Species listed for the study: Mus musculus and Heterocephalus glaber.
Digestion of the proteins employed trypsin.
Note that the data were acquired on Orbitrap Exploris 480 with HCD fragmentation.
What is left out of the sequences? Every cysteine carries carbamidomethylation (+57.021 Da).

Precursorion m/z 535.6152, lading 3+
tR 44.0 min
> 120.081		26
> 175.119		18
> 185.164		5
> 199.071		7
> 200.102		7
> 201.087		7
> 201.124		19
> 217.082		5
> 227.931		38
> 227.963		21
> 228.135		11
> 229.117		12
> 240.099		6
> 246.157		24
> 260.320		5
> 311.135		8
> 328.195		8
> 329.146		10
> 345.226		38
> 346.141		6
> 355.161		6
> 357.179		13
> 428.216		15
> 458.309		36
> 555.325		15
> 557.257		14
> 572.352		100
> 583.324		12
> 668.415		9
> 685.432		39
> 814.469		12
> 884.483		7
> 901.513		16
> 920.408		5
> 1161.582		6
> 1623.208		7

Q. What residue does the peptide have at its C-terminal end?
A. Arginine, written R.

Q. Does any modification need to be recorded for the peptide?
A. No, nothing to report.

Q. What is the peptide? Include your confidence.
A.
* VEQAEFSELNLVAR	0.99

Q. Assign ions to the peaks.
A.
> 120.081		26 immonium F
> 175.119		18 y1
> 185.164		5 none
> 199.071		7 int. SE-H2O
> 200.102		7 int. QA
> 201.087		7 int. AE
> 201.124		19 a2
> 217.082		5 int. SE
> 227.931		38 none
> 227.963		21 none
> 228.135		11 int. LN
> 229.117		12 b2
> 240.099		6 none
> 246.157		24 y2
> 260.320		5 none
> 311.135		8 int. EQA-H2O
> 328.195		8 y3-NH3
> 329.146		10 int. EQA
> 345.226		38 y3
> 346.141		6 none
> 355.161		6 none
> 357.179		13 b3
> 428.216		15 b4
> 458.309		36 y4
> 555.325		15 y5-NH3
> 557.257		14 b5
> 572.352		100 y5
> 583.324		12 none
> 668.415		9 y6-NH3
> 685.432		39 y6
> 814.469		12 y7
> 884.483		7 y8-NH3
> 901.513		16 y8
> 920.408		5 b8
> 1161.582		6 none
> 1623.208		7 none

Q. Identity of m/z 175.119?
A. It is y1 at m/z 175.119: the last residue (R), charge 1+.